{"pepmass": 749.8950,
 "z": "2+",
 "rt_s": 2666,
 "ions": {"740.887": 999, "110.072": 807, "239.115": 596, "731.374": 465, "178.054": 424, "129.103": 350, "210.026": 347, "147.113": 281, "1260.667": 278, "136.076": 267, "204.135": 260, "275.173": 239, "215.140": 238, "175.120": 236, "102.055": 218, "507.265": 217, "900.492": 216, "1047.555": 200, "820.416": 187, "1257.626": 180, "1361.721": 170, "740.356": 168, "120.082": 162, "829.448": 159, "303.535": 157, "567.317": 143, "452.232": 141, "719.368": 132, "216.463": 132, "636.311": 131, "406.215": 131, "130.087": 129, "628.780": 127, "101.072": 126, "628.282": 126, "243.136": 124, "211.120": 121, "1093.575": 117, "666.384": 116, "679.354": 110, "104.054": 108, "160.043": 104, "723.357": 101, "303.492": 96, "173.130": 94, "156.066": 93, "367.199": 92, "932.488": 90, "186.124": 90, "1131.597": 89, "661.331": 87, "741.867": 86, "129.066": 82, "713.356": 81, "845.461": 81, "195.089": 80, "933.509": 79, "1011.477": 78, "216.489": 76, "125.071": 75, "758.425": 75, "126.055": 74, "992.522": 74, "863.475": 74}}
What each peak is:
147.113,y_1 +K
204.135,y_2 +G
275.173,y_3 +A
406.215,y_4 +M
507.265,y_5 +T
636.311,y_6 +E
820.416,y_8 +AL
933.509,y_9 +I
1047.555,y_10 +N
1260.667,y_12 +NV
1361.721,y_13 +T
239.115,b_2 +HT
452.232,b_4 +NV
679.354,b_6 +NI
863.475,b_8 +AL
992.522,b_9 +E
1093.575,b_10 +T
129.103,y_1-H2O
130.087,y_1-NH3
186.124,y_2-H2O
731.374,y_7-H2O
845.461,b_8-H2O
211.120,a_2
740.887,p-H2O++
101.072,int(AG-CO)
129.066,int(AG)
215.140,int(LE-CO)
243.136,int(LE)
102.055,imm E
104.054,imm M
110.072,imm H
Likeliest peptide: HTNVNIALETMAGK
Assignment confidence: 0.99
Other possibilities: none found
Modifications: none; Monoisotopic mass: 1497.7610 Da; Error: +9.7 ppm; Share of listed intensity explained: 61%; Observed mass: 1497.775 Da

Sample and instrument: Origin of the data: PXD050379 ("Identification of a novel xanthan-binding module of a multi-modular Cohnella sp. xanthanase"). Organism: Cohnella sp. Sample details: strain: 56 VKM B-36720; genome: JAZDQE000000000; material: culture supernatant (secretome); extract: in-gel tryptic digest. Protein digestion was performed with trypsin. Acquired on Q Exactive HF with HCD.